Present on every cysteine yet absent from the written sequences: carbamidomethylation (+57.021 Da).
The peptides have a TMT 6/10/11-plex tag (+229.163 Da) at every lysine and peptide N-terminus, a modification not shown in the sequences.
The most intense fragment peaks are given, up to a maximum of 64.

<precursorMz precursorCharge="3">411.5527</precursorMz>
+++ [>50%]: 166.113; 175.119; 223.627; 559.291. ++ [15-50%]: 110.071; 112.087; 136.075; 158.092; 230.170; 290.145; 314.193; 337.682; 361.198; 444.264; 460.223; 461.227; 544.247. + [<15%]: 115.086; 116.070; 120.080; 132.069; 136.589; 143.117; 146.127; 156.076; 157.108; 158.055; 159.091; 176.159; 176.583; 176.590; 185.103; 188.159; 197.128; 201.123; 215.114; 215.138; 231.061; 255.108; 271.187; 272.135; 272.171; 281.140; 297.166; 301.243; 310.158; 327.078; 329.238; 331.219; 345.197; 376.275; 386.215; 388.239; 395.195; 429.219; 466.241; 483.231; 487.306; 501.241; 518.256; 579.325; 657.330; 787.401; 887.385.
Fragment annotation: {"175.12": "y1", "331.22": "y2", "166.11": "y2²⁺", "223.63": "y3²⁺", "281.14": "y4²⁺", "337.68": "y5²⁺", "395.20": "y6²⁺", "329.24": "b1", "444.26": "b2", "559.29": "b3", "787.40": "b5", "157.11": "y1-H2O", "158.09": "y1-NH3", "314.19": "y2-NH3", "429.22": "y3-NH3", "215.11": "y3-NH3²⁺", "544.25": "y4-NH3", "272.14": "y4-H2O²⁺", "657.33": "y5-NH3", "887.39": "y7-NH3", "301.24": "a1", "231.06": "int DD", "112.09": "R-NH3 immonium", "230.17": "cleaved tag"}
Best hit: VDDIDDRR
Conf.: 0.99
PTMs: only the fixed ones | Theoretical neutral mass: 1231.6360 Da | Error: +0.2 ppm | Intensity explained: 65% | Source protein: Unconventional myosin-Ie (MYO1E, Q12965) | Position in protein: 246-253 | Observed mass: 1231.636 Da | Order not fixed by the main ion series: none

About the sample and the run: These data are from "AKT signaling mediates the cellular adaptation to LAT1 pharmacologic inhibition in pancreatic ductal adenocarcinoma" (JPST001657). Sample organism: Homo sapiens. The study asks how pancreatic cancer cells adapt to pharmacologic inhibition of the amino acid transporter LAT1. MIA PaCa-2 cells were treated with the LAT1 inhibitor JPH203, and a second experiment combined it with the AKT inhibitor MK-2206. Each experiment is one TMT-multiplexed set: the phosphoproteomics set was enriched by IMAC and run as several fractions, and the combination set was run as two runs. The sample: strain: MIA PaCa-2; material: cells. enzyme=trypsin. The measurements were made on Q Exactive.